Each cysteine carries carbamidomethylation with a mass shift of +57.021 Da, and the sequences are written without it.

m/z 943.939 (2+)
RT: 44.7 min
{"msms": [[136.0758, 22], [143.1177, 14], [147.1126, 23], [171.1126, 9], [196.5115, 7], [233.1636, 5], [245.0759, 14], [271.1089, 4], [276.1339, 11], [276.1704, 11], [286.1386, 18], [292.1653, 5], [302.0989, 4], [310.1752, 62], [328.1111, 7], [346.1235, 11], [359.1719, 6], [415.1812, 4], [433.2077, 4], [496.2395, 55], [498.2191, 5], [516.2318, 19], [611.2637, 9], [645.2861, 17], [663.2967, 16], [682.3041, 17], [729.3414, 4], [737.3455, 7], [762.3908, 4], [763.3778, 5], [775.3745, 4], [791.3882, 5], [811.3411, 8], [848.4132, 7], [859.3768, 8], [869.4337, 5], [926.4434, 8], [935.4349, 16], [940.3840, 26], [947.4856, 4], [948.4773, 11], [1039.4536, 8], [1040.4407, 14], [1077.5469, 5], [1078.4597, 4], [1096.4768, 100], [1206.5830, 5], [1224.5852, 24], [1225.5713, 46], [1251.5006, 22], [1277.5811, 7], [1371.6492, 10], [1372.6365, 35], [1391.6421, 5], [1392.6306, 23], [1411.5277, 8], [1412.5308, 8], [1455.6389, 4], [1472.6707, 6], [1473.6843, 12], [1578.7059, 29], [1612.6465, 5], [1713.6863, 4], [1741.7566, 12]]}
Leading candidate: GLDETFKGVEEADGEYK [99%]
Formula: C82H123N19O32; Explained intensity: 61%; Protein: Ribosomal protein L5 homologue (smu4331, Q2WEJ8); Position in protein: 58-74; Cleavage: one end was not made by the enzyme; Order not fixed by the main ion series: G1-L2, G14-E15
Assignments:
imm. Y	136.0758
a2+	143.1177
y1+	147.1126
b2+	171.1126
internal DE	245.0759
internal FK	276.1704
b3+	286.1386
y2-H2O+	292.1653
internal DGE	302.0989
y2+	310.1752
internal DET-H2O	328.1111
internal DET	346.1235
b4+	415.1812
y4+	496.2395
b5-H2O+	498.2191
b5+	516.2318
y5+	611.2637
b6-H2O+	645.2861
b6+	663.2967
y6+	682.3041
b7+	791.3882
y7+	811.3411
b8+	848.4132
y8+	940.3840
b9+	947.4856
y9+	1039.4536
y10-H2O+	1078.4597
y10+	1096.4768
y11+	1224.5852
y12+	1371.6492
b13+	1391.6421
y13+	1472.6707

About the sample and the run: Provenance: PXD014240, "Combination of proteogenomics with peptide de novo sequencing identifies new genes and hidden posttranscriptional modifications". The sample derives from Sordaria macrospora. Recorded for this sample: strain: R19027 (wild type); genotype: wild type; genome: PRJNA391581; material: mycelium; time: 7 days; medium: BMM liquid medium; method: trypsin digestion, pH 8. enzyme=trypsin.